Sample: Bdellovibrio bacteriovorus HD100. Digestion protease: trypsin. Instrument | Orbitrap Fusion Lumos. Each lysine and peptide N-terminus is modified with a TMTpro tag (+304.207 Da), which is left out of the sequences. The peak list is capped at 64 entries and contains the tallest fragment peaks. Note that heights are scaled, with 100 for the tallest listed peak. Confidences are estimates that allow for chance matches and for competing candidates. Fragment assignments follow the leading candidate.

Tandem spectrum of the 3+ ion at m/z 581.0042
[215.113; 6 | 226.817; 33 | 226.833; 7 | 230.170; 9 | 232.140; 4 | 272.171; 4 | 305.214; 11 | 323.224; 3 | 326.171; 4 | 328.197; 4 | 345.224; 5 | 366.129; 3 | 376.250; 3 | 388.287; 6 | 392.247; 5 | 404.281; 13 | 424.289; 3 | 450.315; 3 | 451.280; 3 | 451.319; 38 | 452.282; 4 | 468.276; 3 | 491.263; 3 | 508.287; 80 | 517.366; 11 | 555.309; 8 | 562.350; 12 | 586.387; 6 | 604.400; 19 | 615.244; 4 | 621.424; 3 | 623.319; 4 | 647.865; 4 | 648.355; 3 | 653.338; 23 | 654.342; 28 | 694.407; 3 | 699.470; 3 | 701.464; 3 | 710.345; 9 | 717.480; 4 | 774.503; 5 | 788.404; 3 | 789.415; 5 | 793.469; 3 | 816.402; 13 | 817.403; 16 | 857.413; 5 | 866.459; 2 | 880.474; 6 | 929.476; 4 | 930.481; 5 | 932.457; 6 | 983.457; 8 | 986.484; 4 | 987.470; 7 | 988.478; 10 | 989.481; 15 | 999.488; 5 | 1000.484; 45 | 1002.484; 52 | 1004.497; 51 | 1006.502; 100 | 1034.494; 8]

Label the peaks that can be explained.
451.319 y1; 694.407 y3; 866.459 y5; 404.281 b1; 517.366 b2; 604.400 b3; 717.480 b4; 774.503 b5; 562.350 y2-H2O; 1006.502 y7-H2O; 586.387 b3-H2O; 699.470 b4-H2O; 305.214 whole tag

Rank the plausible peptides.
{"VISIGTGDNEK": "confident"}

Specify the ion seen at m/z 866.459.
What appears at m/z 866.459 is y5, namely the last 5 residues (GDNEK), charge 1+.

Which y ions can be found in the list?
y1, y3 and y5.

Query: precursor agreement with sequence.
The error is -0.4 ppm relative to the theoretical m/z of 581.0044.